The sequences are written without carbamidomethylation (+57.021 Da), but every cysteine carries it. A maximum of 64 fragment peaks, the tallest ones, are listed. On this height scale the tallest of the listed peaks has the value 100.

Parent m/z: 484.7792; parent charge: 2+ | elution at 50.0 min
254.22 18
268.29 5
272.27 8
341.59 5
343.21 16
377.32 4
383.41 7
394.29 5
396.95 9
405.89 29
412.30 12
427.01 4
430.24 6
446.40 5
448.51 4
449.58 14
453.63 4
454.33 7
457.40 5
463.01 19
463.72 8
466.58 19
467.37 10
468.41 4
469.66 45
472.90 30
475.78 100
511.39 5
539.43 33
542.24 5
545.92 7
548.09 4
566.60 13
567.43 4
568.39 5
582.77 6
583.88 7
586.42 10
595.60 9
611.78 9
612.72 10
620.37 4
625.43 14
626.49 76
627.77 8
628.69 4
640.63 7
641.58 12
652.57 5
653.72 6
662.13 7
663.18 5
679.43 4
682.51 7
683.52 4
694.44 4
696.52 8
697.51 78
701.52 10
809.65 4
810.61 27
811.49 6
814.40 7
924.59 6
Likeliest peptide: ASIASGVDIK(+8.01) [99%]
Chemical formula: C35[13C]6H73N9[15N]2O15
Monoisotopic mass: 967.5430 Da
Mass error: +0.9 ppm
Intensity explained: 56%
Bond coverage: 7 of 9
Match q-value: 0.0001
Organism: Staphylococcus aureus
Neutral mass: 967.544 Da
Order taken from the database: G6-V7, I9-K10
Annotation: y2 (268.29); y3 (383.41); y5 (539.43); y6 (626.49); y7 (697.51); y8 (810.61); y8^2 (405.89); y9^2 (449.58); b3 (272.27); b4 (343.21); b5 (430.24); b7 (586.42); b8 (701.52); y7-H2O (679.43); y8-H2O^2 (396.95); b3-H2O (254.22); b5-H2O (412.30); b7-H2O (568.39); precursor-H2O^2 (475.78); y8 13C (811.49)

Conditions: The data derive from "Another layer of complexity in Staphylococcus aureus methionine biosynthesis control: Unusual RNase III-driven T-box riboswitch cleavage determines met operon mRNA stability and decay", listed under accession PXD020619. The analysed material came from Staphylococcus aureus subsp. aureus str. Newman. The digestion used trypsin. Fragmentation was done with CID. Fragment tolerance: 0.5 m/z.